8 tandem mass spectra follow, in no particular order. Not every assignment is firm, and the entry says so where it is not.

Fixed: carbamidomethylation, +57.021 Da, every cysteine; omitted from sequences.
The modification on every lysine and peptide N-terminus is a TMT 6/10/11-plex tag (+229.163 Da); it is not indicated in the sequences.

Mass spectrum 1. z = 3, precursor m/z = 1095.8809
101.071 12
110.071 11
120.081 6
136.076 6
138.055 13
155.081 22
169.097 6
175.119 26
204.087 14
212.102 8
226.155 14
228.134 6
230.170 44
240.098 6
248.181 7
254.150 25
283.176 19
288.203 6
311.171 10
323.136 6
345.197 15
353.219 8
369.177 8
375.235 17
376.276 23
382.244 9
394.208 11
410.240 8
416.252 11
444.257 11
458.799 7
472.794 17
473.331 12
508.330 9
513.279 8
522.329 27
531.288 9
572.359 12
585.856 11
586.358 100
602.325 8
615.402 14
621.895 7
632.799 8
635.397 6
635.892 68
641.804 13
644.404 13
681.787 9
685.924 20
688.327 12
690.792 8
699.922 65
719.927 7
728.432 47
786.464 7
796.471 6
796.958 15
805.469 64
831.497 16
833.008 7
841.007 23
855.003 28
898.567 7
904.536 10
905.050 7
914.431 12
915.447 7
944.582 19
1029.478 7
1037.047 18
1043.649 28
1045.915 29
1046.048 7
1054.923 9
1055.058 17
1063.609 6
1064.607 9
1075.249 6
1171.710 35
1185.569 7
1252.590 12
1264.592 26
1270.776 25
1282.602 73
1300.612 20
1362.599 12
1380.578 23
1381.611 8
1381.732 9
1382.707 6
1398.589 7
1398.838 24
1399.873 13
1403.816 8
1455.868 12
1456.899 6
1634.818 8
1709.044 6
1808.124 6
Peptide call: DKELVQVQGPGVVPGVDNES(ph)ASS(ph)SIR, probability 0.85 / DKELVQVQGPGVVPGVDNES(ph)AS(ph)SSIR, probability 0.05
These differ only in where the modification sits.
Modifications: phosphorylation on S20 and phosphorylation on S23 | Taxon: Rattus norvegicus | Neutral mass: 3284.621 Da
Explained peaks for the first candidate: 175.119: y1, 288.203: y2, 375.235: y3, 345.197: b1, 831.497: b3, 416.252: b3++, 944.582: b4, 472.794: b4++, 1043.649: b5, 522.329: b5++, 1171.710: b6, 586.358: b6++, 1270.776: b7, 635.892: b7++, 1398.838: b8, 699.922: b8++, 1455.868: b9, 728.432: b9++, 805.469: b11++, 855.003: b12++, 904.536: b13++, 444.257: y4-H3PO4, 531.288: y5-H3PO4, 602.325: y6-H3PO4, 1380.578: y13-H3PO4, 690.792: y13-H3PO4++, 796.471: b11-H2O++, 796.958: b11-NH3++, 155.081: int(GP), 212.102: int(GPG), 228.134: int(VQ), 254.150: int(PGV), 311.171: int(GPGV), 353.219: int(PGVV), 369.177: int(PGVD), 101.071: Q immonium, 230.170: cleaved tag

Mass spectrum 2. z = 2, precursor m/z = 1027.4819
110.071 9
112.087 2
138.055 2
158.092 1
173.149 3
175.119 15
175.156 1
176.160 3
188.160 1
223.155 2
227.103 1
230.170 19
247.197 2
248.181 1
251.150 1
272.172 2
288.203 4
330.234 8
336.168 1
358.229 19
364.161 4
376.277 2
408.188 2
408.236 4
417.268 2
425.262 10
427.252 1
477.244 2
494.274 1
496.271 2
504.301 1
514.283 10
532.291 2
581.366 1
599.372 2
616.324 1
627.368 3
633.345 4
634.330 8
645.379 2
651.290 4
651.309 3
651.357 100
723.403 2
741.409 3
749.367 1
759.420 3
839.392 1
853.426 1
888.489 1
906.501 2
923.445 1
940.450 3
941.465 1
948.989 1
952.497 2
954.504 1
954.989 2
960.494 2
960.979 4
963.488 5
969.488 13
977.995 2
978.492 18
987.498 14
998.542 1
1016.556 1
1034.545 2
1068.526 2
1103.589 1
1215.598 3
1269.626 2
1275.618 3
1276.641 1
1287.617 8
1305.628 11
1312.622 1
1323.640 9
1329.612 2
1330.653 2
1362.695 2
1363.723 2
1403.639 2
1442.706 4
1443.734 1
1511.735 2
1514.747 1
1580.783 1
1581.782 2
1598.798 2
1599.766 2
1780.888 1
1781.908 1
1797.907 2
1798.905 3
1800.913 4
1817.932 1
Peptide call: QSS(ph)LNFQSSDPEHIR, probability 0.50 / QS(ph)SLNFQSSDPEHIR, probability 0.30 / QSSLNFQS(ph)SDPEHIR, probability 0.15
These differ only in where the modification sits.
Neutral mass: 2052.949 Da
Explained peaks for the first candidate: 175.119: y1, 288.203: y2, 425.262: y3, 651.357: y5, 940.450: y8, 1329.612: y11, 1442.706: y12, 358.229: b1, 839.392: b5, 158.092: y1-NH3, 408.236: y3-NH3, 633.345: y5-H2O, 634.330: y5-NH3, 1511.735: y13-H3PO4, 427.252: b2-H2O, 514.283: b3-H3PO4, 627.368: b4-H3PO4, 741.409: b5-H3PO4, 1305.628: b10-H3PO4, 330.234: a1, 417.268: a2, 978.492: prec-H3PO4++, 223.155: int(HI-CO), 227.103: int(PE), 251.150: int(HI), 364.161: int(PEH), 477.244: int(PEHI), 110.071: H immonium, 112.087: R-NH3 immonium, 230.170: cleaved tag

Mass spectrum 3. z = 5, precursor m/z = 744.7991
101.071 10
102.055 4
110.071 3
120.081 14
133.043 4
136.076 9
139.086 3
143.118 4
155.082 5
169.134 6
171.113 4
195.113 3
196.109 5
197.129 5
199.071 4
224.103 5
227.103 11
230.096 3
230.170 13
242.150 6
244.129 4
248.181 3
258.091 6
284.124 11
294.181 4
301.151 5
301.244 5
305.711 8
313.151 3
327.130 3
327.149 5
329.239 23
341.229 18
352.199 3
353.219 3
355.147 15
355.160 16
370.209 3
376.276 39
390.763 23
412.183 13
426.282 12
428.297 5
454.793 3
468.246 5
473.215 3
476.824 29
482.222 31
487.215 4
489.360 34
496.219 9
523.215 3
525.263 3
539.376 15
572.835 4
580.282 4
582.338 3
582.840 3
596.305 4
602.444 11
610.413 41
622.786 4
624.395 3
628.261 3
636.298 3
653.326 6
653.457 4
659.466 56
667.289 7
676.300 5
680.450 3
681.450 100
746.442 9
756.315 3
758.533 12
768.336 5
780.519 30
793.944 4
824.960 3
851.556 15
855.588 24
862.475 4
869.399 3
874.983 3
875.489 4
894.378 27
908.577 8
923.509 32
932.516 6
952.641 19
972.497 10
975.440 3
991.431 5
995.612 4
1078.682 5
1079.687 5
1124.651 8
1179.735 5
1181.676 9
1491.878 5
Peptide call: VPLAAVAGSEGPEQLQPPCPSQTGS(ph)PPVGLIK, probability 0.95
Modifications: phosphorylation on S25 | Neutral mass: 3718.959 Da
Explained peaks: 376.276: y1, 489.360: y2, 602.444: y3, 659.466: y4, 758.533: y5, 855.588: y6, 428.297: y6++, 952.641: y7, 476.824: y7++, 972.497: y16++, 329.239: b1, 539.376: b3, 610.413: b4, 681.450: b5, 780.519: b6, 851.556: b7, 908.577: b8, 995.612: b9, 1124.651: b10, 1181.676: b11, 1078.682: y9-H3PO4, 1179.735: y10-H3PO4, 1491.878: y13-H3PO4, 746.442: y13-H3PO4++, 874.983: y15-H3PO4++, 923.509: y16-H3PO4++, 301.244: a1, 653.457: a5, 143.118: int(AV-CO), 155.082: int(GP), 169.134: int(PV-CO), 171.113: int(AV), 195.113: int(PP), 197.129: int(PV), 227.103: int(PE), 230.096: int(PC-CO), 242.150: int(QL), 258.091: int(PC), 284.124: int(EGP), 294.181: int(PPV), 313.151: int(PSQ), 353.219: int(PLAA), 355.160: int(PEQ), 370.209: int(QLQ), 412.183: int(GPEQ), 468.246: int(PEQL), 596.305: int(PEQLQ), 667.289: int(PPCPSQ), 101.071: Q immonium, 102.055: E immonium, 133.043: C(cam) immonium, 230.170: cleaved tag, 875.489: y15-H3PO4++ 13C, 1079.687: y9-H3PO4 13C

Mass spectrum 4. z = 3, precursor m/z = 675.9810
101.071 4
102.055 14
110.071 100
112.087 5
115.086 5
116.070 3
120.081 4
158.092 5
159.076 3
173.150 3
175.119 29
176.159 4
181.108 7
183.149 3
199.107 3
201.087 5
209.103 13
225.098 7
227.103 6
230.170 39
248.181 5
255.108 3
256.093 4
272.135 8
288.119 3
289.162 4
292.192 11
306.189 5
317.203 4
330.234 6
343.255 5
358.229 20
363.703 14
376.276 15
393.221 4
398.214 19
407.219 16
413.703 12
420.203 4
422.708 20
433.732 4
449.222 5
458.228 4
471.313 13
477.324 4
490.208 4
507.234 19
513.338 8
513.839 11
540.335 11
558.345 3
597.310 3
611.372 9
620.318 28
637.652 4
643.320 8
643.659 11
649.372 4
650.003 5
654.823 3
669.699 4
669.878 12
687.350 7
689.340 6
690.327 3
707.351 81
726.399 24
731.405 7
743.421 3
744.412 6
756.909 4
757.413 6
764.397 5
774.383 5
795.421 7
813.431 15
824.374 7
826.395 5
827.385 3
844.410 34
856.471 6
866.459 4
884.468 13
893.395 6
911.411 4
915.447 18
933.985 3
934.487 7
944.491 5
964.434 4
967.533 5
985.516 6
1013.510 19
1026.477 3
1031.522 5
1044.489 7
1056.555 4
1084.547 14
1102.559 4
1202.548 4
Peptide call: QLS(ph)ADSAEAHSLSMNR, probability 0.99
Modifications: phosphorylation on S3 | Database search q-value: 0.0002 | Neutral mass: 2024.921 Da
Explained peaks: 175.119: y1, 289.162: y2, 420.203: y3, 507.234: y4, 620.318: y5, 707.351: y6, 844.410: y7, 422.708: y7++, 915.447: y8, 458.228: y8++, 1044.489: y9, 1202.548: y11, 358.229: b1, 471.313: b2, 824.374: b5, 911.411: b6, 158.092: y1-NH3, 272.135: y2-NH3, 490.208: y4-NH3, 689.340: y6-H2O, 690.327: y6-NH3, 826.395: y7-H2O, 827.385: y7-NH3, 413.703: y7-H2O++, 449.222: y8-H2O++, 1026.477: y9-H2O, 540.335: b3-H3PO4, 611.372: b4-H3PO4, 726.399: b5-H3PO4, 813.431: b6-H3PO4, 893.395: b6-H2O, 884.468: b7-H3PO4, 964.434: b7-H2O, 1013.510: b8-H3PO4, 1084.547: b9-H3PO4, 654.823: b11-H3PO4++, 330.234: a1, 643.320: prec-H3PO4+++, 159.076: int(SA), 181.108: int(AH-CO), 201.087: int(AE), 209.103: int(AH), 225.098: int(HS), 288.119: int(SAE), 101.071: Q immonium, 102.055: E immonium, 110.071: H immonium, 112.087: R-NH3 immonium, 230.170: cleaved tag, 643.659: prec-H3PO4+++ 13C

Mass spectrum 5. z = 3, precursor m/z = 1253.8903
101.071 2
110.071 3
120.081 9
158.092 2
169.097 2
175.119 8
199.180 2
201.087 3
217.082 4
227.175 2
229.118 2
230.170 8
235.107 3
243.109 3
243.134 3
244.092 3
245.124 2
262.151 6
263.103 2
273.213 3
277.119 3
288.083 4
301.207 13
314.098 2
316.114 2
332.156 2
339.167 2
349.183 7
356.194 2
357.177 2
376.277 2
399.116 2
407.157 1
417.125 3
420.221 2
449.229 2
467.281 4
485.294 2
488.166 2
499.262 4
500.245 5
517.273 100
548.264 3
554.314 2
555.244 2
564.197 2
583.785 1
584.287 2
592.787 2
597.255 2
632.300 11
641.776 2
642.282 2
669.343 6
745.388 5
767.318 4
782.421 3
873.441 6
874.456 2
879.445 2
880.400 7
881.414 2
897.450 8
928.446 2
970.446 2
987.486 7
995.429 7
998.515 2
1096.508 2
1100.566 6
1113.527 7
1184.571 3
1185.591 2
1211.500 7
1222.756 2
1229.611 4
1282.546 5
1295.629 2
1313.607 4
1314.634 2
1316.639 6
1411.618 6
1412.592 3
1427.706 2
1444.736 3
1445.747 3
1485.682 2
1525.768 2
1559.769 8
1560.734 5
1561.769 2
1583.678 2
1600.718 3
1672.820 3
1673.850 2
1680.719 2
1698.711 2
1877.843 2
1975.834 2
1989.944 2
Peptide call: APSS(ph)DLDTDAEGDDFELLDQSELNQLDPASSR, probability 0.75 / APS(ph)SDLDTDAEGDDFELLDQSELNQLDPASSR, probability 0.25
These differ only in where the modification sits.
Taxon: Rattus norvegicus | Neutral mass: 3758.649 Da
Explained peaks for the first candidate: 175.119: y1, 262.151: y2, 349.183: y3, 420.221: y4, 517.273: y5, 632.300: y6, 745.388: y7, 873.441: y8, 987.486: y9, 1100.566: y10, 1229.611: y11, 1316.639: y12, 1672.820: y15, 301.207: b1, 485.294: b3, 767.318: b5, 880.400: b6, 995.429: b7, 1211.500: b9, 1282.546: b10, 158.092: y1-NH3, 245.124: y2-NH3, 332.156: y3-NH3, 499.262: y5-H2O, 500.245: y5-NH3, 467.281: b3-H2O, 554.314: b4-H3PO4, 669.343: b5-H3PO4, 782.421: b6-H3PO4, 897.450: b7-H3PO4, 1113.527: b9-H3PO4, 1184.571: b10-H3PO4, 1313.607: b11-H3PO4, 273.213: a1, 169.097: int(PA), 199.180: int(LL-CO), 201.087: int(AE), 217.082: int(DT), 227.175: int(LL), 229.118: int(DL), 235.107: int(DF-CO), 243.109: int(NQ), 243.134: int(EL), 244.092: int(DQ), 263.103: int(DF), 277.119: int(FE), 288.083: int(GDD), 316.114: int(DAE), 356.194: int(LNQ), 357.177: int(LDQ), 417.125: int(EGDD), 101.071: Q immonium, 120.081: F immonium, 230.170: cleaved tag

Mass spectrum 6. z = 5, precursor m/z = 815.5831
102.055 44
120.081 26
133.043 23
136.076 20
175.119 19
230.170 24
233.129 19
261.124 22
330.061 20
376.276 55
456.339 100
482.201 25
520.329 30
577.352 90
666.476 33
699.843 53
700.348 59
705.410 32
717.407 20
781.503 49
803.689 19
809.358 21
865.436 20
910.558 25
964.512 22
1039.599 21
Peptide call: LIPLDEECAMDETPYVETLEPGGSGGS(ph)PDGAGGSK, probability 0.70 / LIPLDEECAMDETPYVETLEPGGS(ph)GGSPDGAGGSK, probability 0.10
These differ only in where the modification sits.
Taxon: Rattus norvegicus | Neutral mass: 4072.879 Da
Explained peaks for the first candidate: 376.276: y1, 520.329: y3, 577.352: y4, 705.410: y6, 456.339: b2, 666.476: b4, 781.503: b5, 699.843: y15-H3PO4++, 233.129: int(PY-CO), 261.124: int(PY), 102.055: E immonium, 133.043: C(cam) immonium, 136.076: Y immonium, 230.170: cleaved tag, 700.348: y15-H3PO4++ 13C

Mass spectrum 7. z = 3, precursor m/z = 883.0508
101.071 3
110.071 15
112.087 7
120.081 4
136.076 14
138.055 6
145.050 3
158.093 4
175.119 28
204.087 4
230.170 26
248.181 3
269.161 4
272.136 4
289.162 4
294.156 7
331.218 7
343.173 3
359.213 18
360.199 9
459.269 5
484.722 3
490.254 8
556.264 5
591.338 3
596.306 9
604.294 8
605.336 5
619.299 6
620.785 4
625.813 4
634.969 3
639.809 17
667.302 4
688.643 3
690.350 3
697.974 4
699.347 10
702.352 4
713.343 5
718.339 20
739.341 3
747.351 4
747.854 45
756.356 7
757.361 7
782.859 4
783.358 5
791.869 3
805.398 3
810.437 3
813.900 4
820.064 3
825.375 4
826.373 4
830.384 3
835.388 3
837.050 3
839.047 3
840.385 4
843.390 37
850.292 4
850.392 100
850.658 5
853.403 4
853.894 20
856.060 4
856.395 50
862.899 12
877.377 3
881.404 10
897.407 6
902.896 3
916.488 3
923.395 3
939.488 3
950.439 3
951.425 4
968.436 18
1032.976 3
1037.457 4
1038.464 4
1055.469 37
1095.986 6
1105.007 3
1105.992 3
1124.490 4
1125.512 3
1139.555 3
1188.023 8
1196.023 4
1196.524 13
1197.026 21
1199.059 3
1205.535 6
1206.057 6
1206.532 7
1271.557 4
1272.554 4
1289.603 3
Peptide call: EMNNYSPGRFS(ph)PDSHCVANR, probability 0.99
Modifications: phosphorylation on S11 | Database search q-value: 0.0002 | Taxon: Rattus norvegicus | Neutral mass: 2646.131 Da
Explained peaks: 175.119: y1, 289.162: y2, 360.199: y3, 459.269: y4, 619.299: y5, 756.356: y6, 843.390: y7, 1055.469: y9, 359.213: b1, 490.254: b2, 604.294: b3, 718.339: b4, 881.404: b5, 968.436: b6, 639.809: b9++, 713.343: b10++, 158.093: y1-NH3, 272.136: y2-NH3, 343.173: y3-NH3, 825.375: y7-H2O, 1037.457: y9-H2O, 1124.490: y10-H3PO4, 1271.557: y11-H3PO4, 1095.986: y19-H3PO4++, 747.854: b11-H3PO4++, 853.894: b13-H3PO4++, 897.407: b14-H3PO4++, 1188.023: b19-H3PO4++, 331.218: a1, 853.403: a5, 850.392: prec-H3PO4+++, 877.377: prec-NH3+++, 110.071: H immonium, 112.087: R-NH3 immonium, 120.081: F immonium, 136.076: Y immonium, 230.170: cleaved tag, 826.373: y7-H2O 13C, 1038.464: y9-H2O 13C, 1272.554: y11-H3PO4 13C

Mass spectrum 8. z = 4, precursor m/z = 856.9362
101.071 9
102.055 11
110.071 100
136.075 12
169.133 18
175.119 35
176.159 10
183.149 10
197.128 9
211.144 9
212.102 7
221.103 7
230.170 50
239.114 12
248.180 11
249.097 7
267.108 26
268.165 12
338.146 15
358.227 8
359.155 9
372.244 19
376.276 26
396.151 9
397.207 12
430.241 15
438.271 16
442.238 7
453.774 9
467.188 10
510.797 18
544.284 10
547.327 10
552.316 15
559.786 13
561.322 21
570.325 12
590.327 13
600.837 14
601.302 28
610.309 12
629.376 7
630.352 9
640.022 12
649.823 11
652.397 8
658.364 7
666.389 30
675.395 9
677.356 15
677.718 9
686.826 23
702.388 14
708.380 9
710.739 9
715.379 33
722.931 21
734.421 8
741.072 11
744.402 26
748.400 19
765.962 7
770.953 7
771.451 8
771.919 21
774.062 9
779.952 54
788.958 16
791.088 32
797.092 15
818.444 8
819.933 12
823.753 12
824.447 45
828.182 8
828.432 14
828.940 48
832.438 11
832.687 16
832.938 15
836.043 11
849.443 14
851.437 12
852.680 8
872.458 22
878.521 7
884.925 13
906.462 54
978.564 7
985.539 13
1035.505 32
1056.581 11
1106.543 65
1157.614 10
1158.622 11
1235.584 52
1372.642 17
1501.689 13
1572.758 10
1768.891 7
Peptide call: S(ph)KSYNTPLLNPVAEHEAEGTASGGTSIR, probability 0.80 / SKS(ph)YNTPLLNPVAEHEAEGTASGGTSIR, probability 0.20
These differ only in where the modification sits.
Taxon: Rattus norvegicus | Neutral mass: 3423.716 Da
Explained peaks for the first candidate: 175.119: y1, 590.327: y6, 677.356: y7, 748.400: y8, 849.443: y9, 906.462: y10, 1035.505: y11, 1106.543: y12, 1235.584: y13, 1372.642: y14, 686.826: y14++, 1501.689: y15, 884.925: y18++, 559.786: b5++, 610.309: b6++, 715.379: b8++, 771.919: b9++, 828.940: b10++, 372.244: b3-H3PO4++, 453.774: b4-H3PO4++, 510.797: b5-H3PO4++, 561.322: b6-H3PO4++, 601.302: b6-H2O++, 666.389: b8-H3PO4++, 722.931: b9-H3PO4++, 779.952: b10-H3PO4++, 819.933: b10-H2O++, 832.438: prec-H3PO4++++, 852.680: prec-NH3++++, 169.133: int(PV-CO), 183.149: int(PL-CO), 197.128: int(PV), 211.144: int(PL), 212.102: int(NP), 239.114: int(EH-CO), 249.097: int(EH-H2O), 267.108: int(EH), 268.165: int(PVA), 338.146: int(AEH), 359.155: int(AEGT), 396.151: int(EHE), 397.207: int(PVAE), 438.271: int(PLLN), 467.188: int(AEHE), 102.055: E immonium, 110.071: H immonium, 136.075: Y immonium, 230.170: cleaved tag, 832.687: prec-H3PO4++++ 13C, 832.938: prec-H3PO4++++ 13C2

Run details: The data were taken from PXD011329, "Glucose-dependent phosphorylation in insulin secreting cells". The analysed material came from Rattus norvegicus. The study asks how glucose stimulation changes protein phosphorylation and kinase activity over time in insulin-secreting rat beta-cells. INS-1E cells were exposed to high glucose (16.7 mM) or kept at low glucose (2.5 mM) for 5, 30 and 60 min. Samples were TMT10plex-multiplexed, so each run holds several conditions, and both phospho-enriched and non-enriched fractions were analysed. Digestion enzyme: trypsin. Spectra were acquired on LTQ Orbitrap Elite.